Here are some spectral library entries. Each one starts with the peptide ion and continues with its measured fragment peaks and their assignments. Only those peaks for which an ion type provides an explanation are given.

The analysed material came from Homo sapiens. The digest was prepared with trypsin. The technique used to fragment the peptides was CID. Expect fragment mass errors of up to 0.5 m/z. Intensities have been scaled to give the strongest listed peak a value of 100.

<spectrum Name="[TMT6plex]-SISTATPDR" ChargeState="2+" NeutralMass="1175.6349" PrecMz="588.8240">
<mz>175.12 273.14 289.23 317.20 370.14 371.20 387.24 430.14 517.23 559.18 579.67 618.21 660.21 671.25 689.35 690.45 747.10 748.28 790.42 791.36 860.35 861.44 1002.42 1003.52</mz>
<intensity>31 5 4 24 29 4 12 5 23 12 68 13 14 8 41 12 51 10 77 12 15 10 100 36</intensity>
<label>"y1" "y2-17" "a1" "b1" "y3-17" "y3-17 M+1" "y3" "b2" "b3" "y5" "precursor-18^2" "b4" "y6" "b5-18" "b5" "b5 M+1" "y7" "y7 M+1" "b6" "b6 M+1" "y8" "y8 M+1" "b8" "b8 M+1"</label>
</spectrum>
Conf.: very high, 99%

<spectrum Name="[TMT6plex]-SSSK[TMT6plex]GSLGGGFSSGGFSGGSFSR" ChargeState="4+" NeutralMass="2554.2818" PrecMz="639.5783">
<mz>349.20 409.22 424.82 451.30 479.96 553.49 557.92 610.27 611.32 697.30 712.25 799.60 828.23 844.32 856.82 901.35 902.40 930.20 958.39</mz>
<intensity>7 13 6 6 8 70 6 80 29 43 41 24 30 9 100 10 7 13 6</intensity>
<label>"y7^2" "y3" "b4^2" "y9^2" "y10^2" "y5" "y12-18^2" "y6" "y6 M+1" "y7 or y15^2" "b11^2 or y21-18^3" "b13^2" "b14^2" "y8" "b15^2" "y9" "y9 M+1" "b16^2" "y10"</label>
</spectrum>
Conf.: very high, 99%

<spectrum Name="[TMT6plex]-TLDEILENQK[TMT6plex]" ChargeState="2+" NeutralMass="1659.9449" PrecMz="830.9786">
<mz>331.19 376.26 444.37 504.35 559.27 560.32 618.29 619.32 660.33 688.34 689.44 747.34 773.39 801.37 822.30 860.46 861.55 914.47 915.38 973.52 974.66 1043.52 1044.58 1084.62 1102.66 1103.79 1157.61 1158.63 1217.69 1218.65 1285.58 1330.74 1331.88</mz>
<intensity>17 13 15 9 100 18 30 7 6 40 9 24 7 36 82 31 7 21 8 31 12 22 7 13 78 27 9 6 25 8 8 21 8</intensity>
<label>"b1" "y1" "b2" "y2" "b3" "b3 M+1" "y3" "y3 M+1" "a4" "b4" "b4 M+1" "y4" "a5" "b5" "precursor-18^2" "y5" "y5 M+1" "b6" "b6 M+1" "y6" "y6 M+1" "b7" "b7 M+1" "y7-18" "y7" "y7 M+1" "b8" "b8 M+1" "y8" "y8 M+1" "b9" "y9" "y9 M+1"</label>
</spectrum>
Conf.: very high, 99%